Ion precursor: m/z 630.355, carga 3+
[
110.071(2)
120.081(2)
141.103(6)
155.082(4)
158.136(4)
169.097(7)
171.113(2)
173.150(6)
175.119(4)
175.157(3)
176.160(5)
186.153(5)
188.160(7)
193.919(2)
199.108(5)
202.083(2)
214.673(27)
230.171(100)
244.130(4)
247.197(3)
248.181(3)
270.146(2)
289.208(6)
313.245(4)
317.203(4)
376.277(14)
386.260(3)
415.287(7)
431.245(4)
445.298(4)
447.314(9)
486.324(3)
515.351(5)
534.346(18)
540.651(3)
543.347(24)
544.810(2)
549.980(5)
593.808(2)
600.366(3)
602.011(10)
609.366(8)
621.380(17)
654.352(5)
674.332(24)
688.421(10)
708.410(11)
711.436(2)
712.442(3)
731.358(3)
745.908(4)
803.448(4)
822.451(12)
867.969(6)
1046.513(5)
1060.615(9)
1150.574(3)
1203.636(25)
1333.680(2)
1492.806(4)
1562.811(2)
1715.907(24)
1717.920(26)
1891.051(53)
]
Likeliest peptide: GAGK(tmt)PATGPTNSSSAK(tmt), probability 98%
Mods: a TMT 6/10/11-plex tag on K4 and a TMT 6/10/11-plex tag on K16
Chemical formula: C74[13C]8H139N21[15N]2O27
Calculated mass: 1888.0420 Da
Matched intensity: 36%
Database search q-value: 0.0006
From protein: HAUS augmin-like complex subunit 8 (HAUS8, Q9BT25)
Residues: 8-23
Neutral mass: 1888.043 Da
Stretches of unproven order: G1-K4, P5-A6, T7-T10
Ion assignments:
* 230.17 = cleaved tag
* 543.35 = b4
* 534.35 = y3
* 621.38 = y4
* 376.28 = y1
* 822.45 = y6
* 708.41 = y5
* 447.31 = y2
* 515.35 = a4
* 711.44 = b6

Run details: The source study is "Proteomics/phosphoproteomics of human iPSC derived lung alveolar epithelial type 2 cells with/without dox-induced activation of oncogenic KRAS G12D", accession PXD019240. Origin (species): Homo sapiens. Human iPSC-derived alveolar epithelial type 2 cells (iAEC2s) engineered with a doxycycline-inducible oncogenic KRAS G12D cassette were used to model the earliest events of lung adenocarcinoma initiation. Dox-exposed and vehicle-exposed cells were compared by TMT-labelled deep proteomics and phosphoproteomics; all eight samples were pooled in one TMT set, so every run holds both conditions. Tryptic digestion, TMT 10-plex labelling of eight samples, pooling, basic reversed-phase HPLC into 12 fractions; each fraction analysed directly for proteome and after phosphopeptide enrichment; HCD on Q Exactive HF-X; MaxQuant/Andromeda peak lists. The protease here was trypsin. The instrument used was Q Exactive HF-X. Peaks come from MaxQuant's processed lists, in which most multiply charged fragments are given as 1+.